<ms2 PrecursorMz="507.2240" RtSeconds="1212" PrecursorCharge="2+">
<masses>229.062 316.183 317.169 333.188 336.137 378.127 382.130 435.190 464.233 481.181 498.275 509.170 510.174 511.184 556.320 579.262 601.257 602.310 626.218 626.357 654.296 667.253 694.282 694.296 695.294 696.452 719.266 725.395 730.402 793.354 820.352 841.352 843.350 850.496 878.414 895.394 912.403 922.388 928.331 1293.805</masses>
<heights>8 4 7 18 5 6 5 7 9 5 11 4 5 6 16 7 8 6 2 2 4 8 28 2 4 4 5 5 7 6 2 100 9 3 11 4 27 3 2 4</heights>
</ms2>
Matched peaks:
  333.188 y2
  464.233 y3
  579.262 y4
  694.282 y5
  841.352 y6
  912.403 y7
  435.190 b4
  378.127 internal FDD
  509.170 internal FDDM
Match: TAFDDMWK
P(correct): 0.99
Other contenders: n/a
Mods: none | Elemental formula: C46H64N10O14S | Mass error: +1.0 ppm | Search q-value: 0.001 | Taxon: Pichia kluyveri | Specificity: one end was not made by the enzyme | Order not shown by the fragments: W7-K8

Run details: Species in the dataset: Pichia kudriavzevii and Pichia kluyveri. The sample: material: cells from culture; treatment: mono-culture. The sample was digested using trypsin. The peptides were measured on timsTOF Pro.